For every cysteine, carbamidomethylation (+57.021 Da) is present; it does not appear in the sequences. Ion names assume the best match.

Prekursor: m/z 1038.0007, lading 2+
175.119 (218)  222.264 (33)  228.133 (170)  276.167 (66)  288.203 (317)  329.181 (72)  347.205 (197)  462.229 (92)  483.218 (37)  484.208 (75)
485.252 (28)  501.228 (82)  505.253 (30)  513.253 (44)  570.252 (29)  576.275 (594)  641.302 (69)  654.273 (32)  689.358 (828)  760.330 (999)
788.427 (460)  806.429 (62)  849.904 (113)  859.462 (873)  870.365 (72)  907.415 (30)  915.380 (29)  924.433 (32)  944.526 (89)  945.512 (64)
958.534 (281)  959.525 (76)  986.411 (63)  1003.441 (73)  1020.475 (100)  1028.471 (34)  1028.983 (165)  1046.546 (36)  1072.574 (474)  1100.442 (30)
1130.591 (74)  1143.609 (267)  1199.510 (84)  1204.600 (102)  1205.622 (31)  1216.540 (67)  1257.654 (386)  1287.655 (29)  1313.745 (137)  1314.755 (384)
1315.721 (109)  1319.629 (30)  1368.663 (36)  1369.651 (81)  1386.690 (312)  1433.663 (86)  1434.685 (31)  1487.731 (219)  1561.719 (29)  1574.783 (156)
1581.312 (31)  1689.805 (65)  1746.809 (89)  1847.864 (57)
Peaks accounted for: 175.119 -> y1 | 228.133 -> b2 | 276.167 -> y2 | 329.181 -> b3 | 347.205 -> y3 | 462.229 -> y4 | 483.218 -> b5-H2O | 484.208 -> b5-NH3 | 501.228 -> b5 | 570.252 -> b6-H2O | 576.275 -> y5 | 689.358 -> y6 | 788.427 -> y7 | 859.462 -> y8 | 915.380 -> b9-NH3 | 924.433 -> y18^2 | 958.534 -> y9 | 986.411 -> b10-NH3 | 1003.441 -> b10 | 1028.983 -> p-H2O^2 | 1072.574 -> y10 | 1100.442 -> b11-NH3 | 1143.609 -> y11 | 1199.510 -> b12-NH3 | 1216.540 -> b12 | 1257.654 -> y12 | 1369.651 -> y13-NH3 | 1386.690 -> y13 | 1487.731 -> y14 | 1574.783 -> y15 | 1689.805 -> y16 | 1746.809 -> y17 | 1847.864 -> y18
Putative IDs:
1) LNTGDSTENANVAVINDATR (confidence 99%)
Theoretical neutral mass: 2073.9927 Da
Precursor mass error: -2.8 ppm
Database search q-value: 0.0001
Observed mass: 2073.987 Da

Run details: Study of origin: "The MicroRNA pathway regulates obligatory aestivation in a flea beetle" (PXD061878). Taxon: Psylliodes chrysocephalus. Whole bodies of four females pooled, urea/thiourea extraction, chloroform/methanol precipitation, trypsin digestion in RapiGest, C18 StageTip cleanup; nano-LC reversed phase on Q Exactive HF, data-dependent top-10 HCD, label-free quantification in MaxQuant. Experimental condition: material: whole body, adult females (pool of 4). Proteolysis: trypsin. Dissociation method: HCD.